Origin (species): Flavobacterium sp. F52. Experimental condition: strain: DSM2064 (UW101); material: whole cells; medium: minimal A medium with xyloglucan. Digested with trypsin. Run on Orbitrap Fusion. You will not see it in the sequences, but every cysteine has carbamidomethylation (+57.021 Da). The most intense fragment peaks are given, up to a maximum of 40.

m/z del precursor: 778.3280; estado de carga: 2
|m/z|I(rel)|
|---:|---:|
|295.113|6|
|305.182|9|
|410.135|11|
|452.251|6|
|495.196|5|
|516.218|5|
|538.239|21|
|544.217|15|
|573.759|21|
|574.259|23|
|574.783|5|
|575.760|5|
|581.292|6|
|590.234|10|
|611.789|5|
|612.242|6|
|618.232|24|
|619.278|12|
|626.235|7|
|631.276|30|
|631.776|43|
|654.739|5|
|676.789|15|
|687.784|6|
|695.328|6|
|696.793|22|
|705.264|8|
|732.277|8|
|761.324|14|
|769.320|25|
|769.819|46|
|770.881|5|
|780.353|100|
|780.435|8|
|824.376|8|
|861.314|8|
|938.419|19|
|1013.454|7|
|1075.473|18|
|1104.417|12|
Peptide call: YMDAHNENEFASK
Confidence: high, 99%
Modifications: none
Intensity explained: 66%
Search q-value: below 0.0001
Order not fixed by the main ion series: A11-S12
What each peak is:
305.18 y3
452.25 y4
581.29 y5
695.33 y6
824.38 y7
938.42 y8
1075.47 y9
538.24 y9++
573.76 y10++
631.28 y11++
696.79 y12++
295.11 b2
410.14 b3
618.23 b5
732.28 b6
861.31 b7
1104.42 b9
626.24 b10++
705.26 b12++
687.78 y12-H2O++
590.23 a5
769.32 parent-H2O++
769.82 parent-NH3++
495.20 int(HNEN)
574.26 y10++ isotope
631.78 y11++ isotope